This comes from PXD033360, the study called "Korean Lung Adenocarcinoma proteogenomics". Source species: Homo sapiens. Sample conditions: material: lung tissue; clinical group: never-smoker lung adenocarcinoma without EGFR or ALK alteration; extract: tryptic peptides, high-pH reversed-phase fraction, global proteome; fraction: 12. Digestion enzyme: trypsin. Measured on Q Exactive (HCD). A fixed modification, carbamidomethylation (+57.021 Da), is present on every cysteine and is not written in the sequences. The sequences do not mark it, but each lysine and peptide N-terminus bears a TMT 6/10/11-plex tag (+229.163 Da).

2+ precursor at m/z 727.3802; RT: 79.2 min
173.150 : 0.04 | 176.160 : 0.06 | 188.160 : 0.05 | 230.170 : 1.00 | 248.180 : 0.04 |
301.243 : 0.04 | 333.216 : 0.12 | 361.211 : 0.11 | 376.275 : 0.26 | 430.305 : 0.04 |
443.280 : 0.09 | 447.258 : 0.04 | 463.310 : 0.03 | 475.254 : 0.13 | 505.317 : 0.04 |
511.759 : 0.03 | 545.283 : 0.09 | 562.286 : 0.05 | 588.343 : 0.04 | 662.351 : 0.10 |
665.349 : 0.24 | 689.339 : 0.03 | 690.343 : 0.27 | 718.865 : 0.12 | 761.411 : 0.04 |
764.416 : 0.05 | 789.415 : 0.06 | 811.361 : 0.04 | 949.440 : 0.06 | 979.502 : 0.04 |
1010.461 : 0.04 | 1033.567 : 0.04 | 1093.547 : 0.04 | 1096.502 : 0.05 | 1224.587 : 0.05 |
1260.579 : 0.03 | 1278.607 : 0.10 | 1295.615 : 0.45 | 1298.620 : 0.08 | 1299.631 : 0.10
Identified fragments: 230.170 = tag ion; 690.343 = b4+; 376.275 = y1+; 665.349 = y3+; 475.254 = b2+; 333.216 = a1+; 718.865 = precursor-NH3++; 361.211 = b1+; 662.351 = a4+; 789.415 = b5+; 949.440 = b6+; 764.416 = y4+; 562.286 = b3+; 761.411 = a5+; 505.317 = y2+; 447.258 = a2+; 979.502 = y6+; 1093.547 = y7+
Putative peptide: MNSQVCEK
Chance of being right: 0.99
Mods: only the fixed ones | Theoretical neutral mass: 1452.7471 Da | Intensity explained: 64% | Bonds covered: 7 of 7 | Protein: Bactericidal permeability-increasing protein (BPI, P17213) | Protein positions: 201-208 | Measured neutral mass: 1452.746 Da